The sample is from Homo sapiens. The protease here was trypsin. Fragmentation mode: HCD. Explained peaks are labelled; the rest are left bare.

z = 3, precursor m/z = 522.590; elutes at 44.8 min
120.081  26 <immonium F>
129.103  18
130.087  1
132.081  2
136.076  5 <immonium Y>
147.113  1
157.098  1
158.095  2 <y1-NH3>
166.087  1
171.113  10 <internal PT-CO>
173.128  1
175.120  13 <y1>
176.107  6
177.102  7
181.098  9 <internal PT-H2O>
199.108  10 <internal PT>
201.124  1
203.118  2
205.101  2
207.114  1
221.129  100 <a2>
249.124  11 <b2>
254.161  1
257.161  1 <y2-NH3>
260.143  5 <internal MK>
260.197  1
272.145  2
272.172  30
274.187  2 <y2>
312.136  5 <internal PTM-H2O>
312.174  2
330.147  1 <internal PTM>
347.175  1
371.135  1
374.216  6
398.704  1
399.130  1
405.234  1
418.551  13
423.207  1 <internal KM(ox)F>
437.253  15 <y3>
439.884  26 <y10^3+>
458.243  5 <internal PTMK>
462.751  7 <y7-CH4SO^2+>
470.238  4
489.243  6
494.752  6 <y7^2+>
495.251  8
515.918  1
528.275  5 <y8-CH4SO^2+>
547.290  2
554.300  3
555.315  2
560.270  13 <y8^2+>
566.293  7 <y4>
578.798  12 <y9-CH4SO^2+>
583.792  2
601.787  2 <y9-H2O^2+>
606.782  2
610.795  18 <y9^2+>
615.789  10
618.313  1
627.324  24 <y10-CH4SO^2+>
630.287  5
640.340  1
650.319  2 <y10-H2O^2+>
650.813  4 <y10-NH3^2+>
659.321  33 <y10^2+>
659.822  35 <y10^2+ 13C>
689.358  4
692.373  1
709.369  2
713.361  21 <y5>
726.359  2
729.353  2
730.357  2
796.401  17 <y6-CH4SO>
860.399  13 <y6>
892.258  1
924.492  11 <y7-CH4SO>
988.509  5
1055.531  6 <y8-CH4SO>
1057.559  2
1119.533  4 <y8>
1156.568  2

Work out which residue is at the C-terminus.
Arginine, R.

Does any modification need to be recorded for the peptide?
Yes, it has oxidation on M7.

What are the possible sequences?
TFPTMKM(ox)FEYVR
Assignment confidence: 99%